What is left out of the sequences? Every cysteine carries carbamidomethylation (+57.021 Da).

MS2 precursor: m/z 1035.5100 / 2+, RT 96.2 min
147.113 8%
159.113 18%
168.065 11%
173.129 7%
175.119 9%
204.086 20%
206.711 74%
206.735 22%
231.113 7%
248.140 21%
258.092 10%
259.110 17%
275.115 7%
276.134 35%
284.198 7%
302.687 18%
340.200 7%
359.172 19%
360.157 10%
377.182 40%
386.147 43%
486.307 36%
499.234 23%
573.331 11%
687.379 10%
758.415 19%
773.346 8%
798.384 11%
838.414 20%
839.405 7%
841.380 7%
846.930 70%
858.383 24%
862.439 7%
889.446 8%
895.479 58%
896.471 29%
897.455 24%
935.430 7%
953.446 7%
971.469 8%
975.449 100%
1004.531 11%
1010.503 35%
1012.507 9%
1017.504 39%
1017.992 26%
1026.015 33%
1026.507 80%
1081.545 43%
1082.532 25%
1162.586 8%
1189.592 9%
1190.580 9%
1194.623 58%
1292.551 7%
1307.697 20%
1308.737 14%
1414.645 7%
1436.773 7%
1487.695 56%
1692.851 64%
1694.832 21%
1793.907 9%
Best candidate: QFTPCQLLADHANSPNKK picked at isotope +1
Certainty: 90%
Modifications: only the fixed ones | Theoretical neutral mass: 2068.0160 Da | Matched intensity: 58% | Protein: Trifunctional enzyme subunit alpha, mitochondrial (HADHA, P40939) | Organism: Homo sapiens | Order not shown by the fragments: Q1-F2, P4-Q6, P15-K17
Fragment ions: 147.11: y1, 248.14: a2, 258.09: internal PC, 259.11: b2-NH3, 276.13: b2, 340.20: internal PNK, 359.17: b3-H2O, 360.16: b3-NH3, 377.18: b3, 386.15: internal PCQ, 486.31: y4, 499.23: internal PCQL, 573.33: y5, 687.38: y6, 758.42: y7, 838.41: y15-NH3++, 846.93: y15++, 858.38: b7-NH3, 895.48: y8, 897.46: y16++, 953.45: b17-NH3++, 971.47: b8-NH3, 1010.50: y9, 1026.02: p-H2O++, 1026.51: p-NH3++, 1081.55: y10, 1194.62: y11, 1307.70: y12, 1692.85: y15, 1793.91: y16

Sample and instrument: Sample source (organism): Homo sapiens. The peptides come from proteins digested with trypsin. The experiment used HCD for fragmentation.